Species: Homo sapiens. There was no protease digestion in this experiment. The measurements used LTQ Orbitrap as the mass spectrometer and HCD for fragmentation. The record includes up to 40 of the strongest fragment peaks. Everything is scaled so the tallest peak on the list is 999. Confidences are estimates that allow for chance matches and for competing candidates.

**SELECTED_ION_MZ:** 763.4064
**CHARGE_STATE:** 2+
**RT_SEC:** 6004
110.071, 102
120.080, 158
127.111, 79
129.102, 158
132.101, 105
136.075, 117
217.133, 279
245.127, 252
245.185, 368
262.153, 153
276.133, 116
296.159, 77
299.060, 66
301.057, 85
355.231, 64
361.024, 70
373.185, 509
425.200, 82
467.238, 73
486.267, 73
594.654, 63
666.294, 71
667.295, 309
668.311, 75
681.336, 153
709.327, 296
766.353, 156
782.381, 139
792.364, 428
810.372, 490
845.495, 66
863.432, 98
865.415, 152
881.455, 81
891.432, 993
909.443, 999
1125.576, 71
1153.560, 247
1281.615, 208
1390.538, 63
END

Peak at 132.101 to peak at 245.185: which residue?
Here the gap is 113.084, a match for leucine or isoleucine (L/I) with its residue mass of 113.084.

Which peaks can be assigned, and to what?
y1+ at 132.101, y2+ at 245.185, b3+ at 296.159, b4+ at 425.200, b6+ at 709.327, b7+ at 810.372, b8+ at 909.443, b10+ at 1153.560, b11+ at 1281.615, y3-H2O+ at 355.231, b7-H2O+ at 792.364, b8-H2O+ at 891.432, a6+ at 681.336, a7+ at 782.381, int. PF-CO at 217.133, int. PF at 245.127, int. FQ at 276.133, int. PFQ at 373.185, int. PFQL at 486.267, Imm-H at 110.071, Imm-F at 120.080

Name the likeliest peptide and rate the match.
[-17.0265]-QALEFHTVPFQLL (confident, 99%)

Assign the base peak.
The identity of the m/z 909.443 peak is b8+: the first 8 residues (QALEFHTV), charge 1+.

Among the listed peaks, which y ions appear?
y1 and y2.

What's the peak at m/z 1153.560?
Peak at m/z 1153.560, assigned b10+: the first 10 residues (QALEFHTVPF), charge 1+.